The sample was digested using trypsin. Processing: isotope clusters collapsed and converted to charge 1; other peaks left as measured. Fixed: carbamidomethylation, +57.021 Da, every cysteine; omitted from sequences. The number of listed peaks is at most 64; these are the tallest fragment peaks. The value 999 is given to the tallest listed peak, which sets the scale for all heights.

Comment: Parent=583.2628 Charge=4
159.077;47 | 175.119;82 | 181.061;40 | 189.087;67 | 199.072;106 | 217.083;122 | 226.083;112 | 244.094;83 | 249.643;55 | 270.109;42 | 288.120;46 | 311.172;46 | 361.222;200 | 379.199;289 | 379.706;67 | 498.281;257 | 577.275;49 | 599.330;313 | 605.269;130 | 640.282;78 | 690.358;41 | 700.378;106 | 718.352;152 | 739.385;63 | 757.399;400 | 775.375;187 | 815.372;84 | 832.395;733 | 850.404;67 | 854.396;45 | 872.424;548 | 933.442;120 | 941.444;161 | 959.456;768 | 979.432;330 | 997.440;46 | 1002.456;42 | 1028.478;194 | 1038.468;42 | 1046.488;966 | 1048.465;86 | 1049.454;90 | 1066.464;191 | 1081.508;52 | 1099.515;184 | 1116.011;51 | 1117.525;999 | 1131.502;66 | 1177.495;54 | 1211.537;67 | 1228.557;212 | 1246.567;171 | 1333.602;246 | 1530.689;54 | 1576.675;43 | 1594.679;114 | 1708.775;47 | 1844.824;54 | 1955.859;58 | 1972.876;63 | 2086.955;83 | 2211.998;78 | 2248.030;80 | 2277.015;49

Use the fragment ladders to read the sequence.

At charge 4+, a precursor m/z of 583.2628 gives a neutral mass of 2329.022 Da.

In the y series, reading runs from the C-terminus and begins at water plus a proton (19.018):
y1 175.119: +156.101 = R
y3 361.222: +186.103 = a gap (could be S + V, in either order)
y4 498.281: +137.059 = H
y5 599.330: +101.049 = T
y6 700.378: +101.048 = T
y7 757.399: +57.021 = G
y8 872.424: +115.025 = D
y9 959.456: +87.032 = S
y10 1046.488: +87.032 = S
y11 1117.525: +71.037 = A
y12 1246.567: +129.042 = E
y13 1333.602: +87.035 = S
y 1594.679: +261.077 = a gap (could be C(+57.02) + T, or M(+15.99) + N, in either order)
y 1844.824: +250.145 = a gap (could be H + L/I, in either order)
y 2086.955: +242.131 = a gap (could be E + L/I, or K + N, in either order)
Gap from the last y ion to MH+: 243.07 = a gap (could be D + Q, or E + N, in either order)

b ions, from the N-terminus, starting at a proton (1.007):
b2 244.094: +243.087 = a gap (could be D + Q, or E + N, or G + W, in either order)
b 850.404: +606.310 = an unresolved gap
b 997.440: +147.036 = M(+15.99)

Joining the ladders at b 850.404 and y 1594.679: 114.05 = perhaps N, or G + G

These singly charged ions give only part of the sequence: <243.087><242.131><250.145><114.05>M(ox)SEASSDGTTH<186.103>R.

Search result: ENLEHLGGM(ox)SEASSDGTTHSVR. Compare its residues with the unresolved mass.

- EN: calculated 243.086, observed 243.087
- LE: calculated 242.127, observed 242.131
- HL: calculated 250.143, observed 250.145
- GG: calculated 114.043, observed 114.05
- SV: calculated 186.100, observed 186.103
Whole peptide: calculated 2329.024 Da, measured 2329.022.

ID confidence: firm
Identified fragments: 159.08 internal AS, 175.12 y1, 189.09 internal SE-CO, 199.07 internal SE-H2O, 217.08 internal SE, 226.08 b2-H2O, 244.09 b2, 249.64 y4++, 270.11 internal SEA-H2O, 288.12 internal SEA, 361.22 y3, 379.20 y7++, 498.28 y4, 599.33 y5, 605.27 b5-H2O, 700.38 y6, 718.35 b6-H2O, 739.39 y7-H2O, 757.40 y7, 775.38 b7-H2O, 832.40 b8-H2O, 850.40 b8, 872.42 y8, 933.44 b9-CH4SO, 941.44 y9-H2O, 959.46 y9, 979.43 b9-H2O, 997.44 b9, 1028.48 y10-H2O, 1046.49 y10, 1066.46 b10-H2O, 1099.52 y11-H2O, 1117.53 y11, 1228.56 y12-H2O, 1246.57 y12, 1333.60 y13, 1530.69 y16-CH4SO, 1576.68 y16-H2O, 1594.68 y16, 1844.82 y18, 1955.86 y19-H2O, 2086.96 y20